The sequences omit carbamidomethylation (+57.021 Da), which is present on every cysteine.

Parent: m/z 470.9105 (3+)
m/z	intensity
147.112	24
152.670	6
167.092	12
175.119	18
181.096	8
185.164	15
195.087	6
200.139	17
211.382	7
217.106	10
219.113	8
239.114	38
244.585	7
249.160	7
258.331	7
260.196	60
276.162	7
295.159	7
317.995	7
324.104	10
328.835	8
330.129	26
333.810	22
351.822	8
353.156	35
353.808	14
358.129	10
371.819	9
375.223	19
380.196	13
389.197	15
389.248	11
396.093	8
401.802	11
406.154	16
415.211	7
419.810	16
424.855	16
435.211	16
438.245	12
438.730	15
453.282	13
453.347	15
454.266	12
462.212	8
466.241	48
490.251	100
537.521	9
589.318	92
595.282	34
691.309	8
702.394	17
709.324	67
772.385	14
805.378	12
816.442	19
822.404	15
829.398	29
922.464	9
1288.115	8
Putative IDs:
#1 THNLENLVDDLK - 0.99
Molecular formula: C60H99N17O22; Monoisotopic mass: 1409.7151 Da; Neutral mass: 1409.710 Da; Order not fixed by the main ion series: T1-H2
Peak assignments:
  147.112 y1
  239.114 b2
  260.196 y2
  295.159 y5(2+)
  330.129 int(VDD)
  353.156 b3
  375.223 y3
  438.245 a4
  466.241 b4
  490.251 y4
  589.318 y5
  595.282 b5
  691.309 b6-H2O
  702.394 y6
  709.324 b6
  805.378 b7-NH3
  816.442 y7
  822.404 b7

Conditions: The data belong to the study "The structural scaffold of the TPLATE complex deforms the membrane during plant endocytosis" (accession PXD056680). Species of origin: Arabidopsis thaliana. The proteins underwent trypsin digestion.